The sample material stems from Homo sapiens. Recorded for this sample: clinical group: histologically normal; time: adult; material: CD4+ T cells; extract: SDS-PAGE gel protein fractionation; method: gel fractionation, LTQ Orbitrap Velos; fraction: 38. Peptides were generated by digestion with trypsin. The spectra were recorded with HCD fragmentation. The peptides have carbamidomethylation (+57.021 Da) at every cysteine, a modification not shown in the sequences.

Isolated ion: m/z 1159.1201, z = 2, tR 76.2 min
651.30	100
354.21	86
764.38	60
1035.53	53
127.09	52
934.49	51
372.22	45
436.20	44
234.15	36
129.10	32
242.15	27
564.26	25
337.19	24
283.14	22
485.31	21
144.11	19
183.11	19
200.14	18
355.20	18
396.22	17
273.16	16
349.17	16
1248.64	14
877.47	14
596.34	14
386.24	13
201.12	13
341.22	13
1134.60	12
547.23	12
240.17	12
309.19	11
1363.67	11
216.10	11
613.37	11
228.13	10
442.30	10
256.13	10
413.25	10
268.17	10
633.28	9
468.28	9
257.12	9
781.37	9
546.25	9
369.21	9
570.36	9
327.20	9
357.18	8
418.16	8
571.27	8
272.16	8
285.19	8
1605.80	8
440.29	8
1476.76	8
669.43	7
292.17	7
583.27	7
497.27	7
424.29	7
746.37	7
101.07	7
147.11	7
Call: [Carbamyl]-VTKLQVELDNVTGLLSQSDSK
P(correct): 0.55
Also possible: VTK[Carbamyl]LQVELDNVTGLLSQSDSK (0.45)
These differ only in where the modification sits.
From protein: Myosin-9 (MYH9, P35579); Organism: Homo sapiens; Measured neutral mass: 2316.226 Da
Fragment matches for the first candidate: 651.30 is y6+, 354.21 is b3-H2O+, 764.38 is y7+, 1035.53 is y10+, 934.49 is y9+, 372.22 is b3+, 436.20 is y4+, 234.15 is y2+, 129.10 is y1-H2O+, 242.15 is int. LQ, 564.26 is y5+, 485.31 is b4+, 183.11 is int. VT-H2O, 200.14 is int. QV-CO, 355.20 is b3-NH3+, 349.17 is y3+, 1248.64 is y12+, 877.47 is y8+, 596.34 is b5-NH3+, 201.12 is int. VT, 341.22 is int. LQV, 1134.60 is y11+, 547.23 is y5-NH3+, 1363.67 is y13+, 216.10 is int. SQ, 613.37 is b5+, 228.13 is int. QV, 633.28 is y6-H2O+, 468.28 is b4-NH3+, 546.25 is y5-H2O+, 357.18 is int. QVE, 418.16 is int. SQSD, 272.16 is int. TGL, 1605.80 is y15+, 1476.76 is y14+, 746.37 is y7-H2O+, 101.07 is imm. Q, 147.11 is y1+